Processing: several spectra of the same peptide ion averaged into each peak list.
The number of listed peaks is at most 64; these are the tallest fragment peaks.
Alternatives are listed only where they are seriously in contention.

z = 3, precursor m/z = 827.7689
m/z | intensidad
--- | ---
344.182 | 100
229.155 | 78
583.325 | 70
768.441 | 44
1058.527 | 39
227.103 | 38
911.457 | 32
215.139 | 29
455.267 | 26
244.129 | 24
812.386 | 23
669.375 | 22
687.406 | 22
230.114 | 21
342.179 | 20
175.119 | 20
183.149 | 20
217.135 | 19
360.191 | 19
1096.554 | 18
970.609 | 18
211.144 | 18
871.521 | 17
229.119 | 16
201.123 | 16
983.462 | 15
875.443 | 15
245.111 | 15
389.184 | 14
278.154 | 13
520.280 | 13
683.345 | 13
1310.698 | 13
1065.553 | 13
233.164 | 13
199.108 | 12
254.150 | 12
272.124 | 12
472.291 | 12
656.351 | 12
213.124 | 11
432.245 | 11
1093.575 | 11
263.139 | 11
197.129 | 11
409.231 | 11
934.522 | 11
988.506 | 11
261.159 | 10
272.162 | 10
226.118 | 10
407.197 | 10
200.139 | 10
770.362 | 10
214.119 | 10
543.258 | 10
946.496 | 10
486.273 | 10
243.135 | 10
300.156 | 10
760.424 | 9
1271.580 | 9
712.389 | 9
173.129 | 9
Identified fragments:
278.154: y2
342.179: y5++
389.184: y3-H2O
407.197: y3
520.280: y4
543.258: internal-PSMLN
656.351: internal-PSMLNL
669.375: b6
683.345: y5
712.389: b13++
768.441: b7
812.386: y6
911.457: y7
934.522: b9-H2O
1058.527: y8
1065.553: b10-H2O
1093.575: b19-H2O++
1310.698: b12
Peptide: VSVVHFVPSMLNLFVEYLEMK - 0.99
Modifications: none
Chemical formula: C117H181N25O30S2
Share of listed intensity explained: 27%
Cleavages seen: 10 of 20
Stretches of unproven order: V1-F6, P8-N12, M20-K21

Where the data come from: The analysed material came from Escherichia coli. Fragmentation method: HCD.